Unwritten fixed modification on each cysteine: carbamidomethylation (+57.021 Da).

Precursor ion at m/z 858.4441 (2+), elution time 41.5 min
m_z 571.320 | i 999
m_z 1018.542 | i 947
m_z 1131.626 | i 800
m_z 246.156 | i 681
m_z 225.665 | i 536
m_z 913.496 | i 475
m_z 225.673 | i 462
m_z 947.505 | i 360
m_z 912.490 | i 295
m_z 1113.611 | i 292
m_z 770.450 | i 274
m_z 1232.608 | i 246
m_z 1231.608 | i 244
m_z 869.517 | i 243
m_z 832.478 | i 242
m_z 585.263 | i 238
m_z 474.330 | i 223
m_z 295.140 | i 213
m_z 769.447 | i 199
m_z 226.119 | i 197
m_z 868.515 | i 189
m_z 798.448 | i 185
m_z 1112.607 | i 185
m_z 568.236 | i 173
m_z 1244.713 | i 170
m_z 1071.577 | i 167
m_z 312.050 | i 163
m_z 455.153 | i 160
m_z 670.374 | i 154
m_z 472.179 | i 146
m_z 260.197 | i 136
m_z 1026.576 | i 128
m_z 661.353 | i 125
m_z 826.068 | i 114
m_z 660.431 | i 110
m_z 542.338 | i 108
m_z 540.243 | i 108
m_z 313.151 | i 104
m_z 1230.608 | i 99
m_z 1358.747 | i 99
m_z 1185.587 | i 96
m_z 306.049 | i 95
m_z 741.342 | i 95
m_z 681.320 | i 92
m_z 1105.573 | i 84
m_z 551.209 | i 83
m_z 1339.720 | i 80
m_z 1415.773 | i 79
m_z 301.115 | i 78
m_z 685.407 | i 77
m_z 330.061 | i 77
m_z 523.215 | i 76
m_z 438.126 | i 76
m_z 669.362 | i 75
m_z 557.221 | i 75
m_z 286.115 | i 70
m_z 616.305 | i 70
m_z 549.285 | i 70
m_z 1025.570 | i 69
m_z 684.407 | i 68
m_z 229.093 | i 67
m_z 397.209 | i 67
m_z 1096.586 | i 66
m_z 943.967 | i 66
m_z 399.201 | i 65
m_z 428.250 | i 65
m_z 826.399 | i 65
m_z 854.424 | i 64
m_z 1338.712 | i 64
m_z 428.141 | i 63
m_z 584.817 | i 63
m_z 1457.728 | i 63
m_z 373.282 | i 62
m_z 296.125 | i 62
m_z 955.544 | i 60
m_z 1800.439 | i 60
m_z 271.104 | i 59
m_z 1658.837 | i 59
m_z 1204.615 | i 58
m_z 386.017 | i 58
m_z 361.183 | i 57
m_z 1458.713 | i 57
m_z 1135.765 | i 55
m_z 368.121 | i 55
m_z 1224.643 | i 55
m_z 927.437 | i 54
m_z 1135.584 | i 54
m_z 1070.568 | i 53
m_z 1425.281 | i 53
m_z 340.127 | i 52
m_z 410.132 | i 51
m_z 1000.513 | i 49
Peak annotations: 260.197 (y(2)); 373.282 (y(3)); 474.330 (y(4)); 660.431 (y(6)); 832.478 (y(8)); 947.505 (y(9)); 1018.542 (y(10)); 1131.626 (y(11)); 1244.713 (y(12)); 1358.747 (y(13)); 1415.773 (y(14)); 301.115 (b(3)); 472.179 (b(5)); 585.263 (b(6)); 1113.611 (y(11)-H2O); 340.127 (b(4)-H2O); 455.153 (b(5)-NH3); 568.236 (b(6)-NH3); 681.320 (b(7)-NH3); 286.115 (NGN internal); 399.201 (NGNL internal)
Peptide: DANGNLLADGDSVTIIK (0.99)
PTMs: none; Elemental formula: C72H122N20O28; Mass error: -0.1 ppm; Intensity explained: 32%; Cleavages seen: 11 of 16; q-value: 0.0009; Measured neutral mass: 1714.874 Da; Order taken from the database: D1-N3, G10-D11, S12-V13, I16-K17

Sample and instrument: Protease: trypsin. Acquired on Orbitrap Exploris 480 with HCD.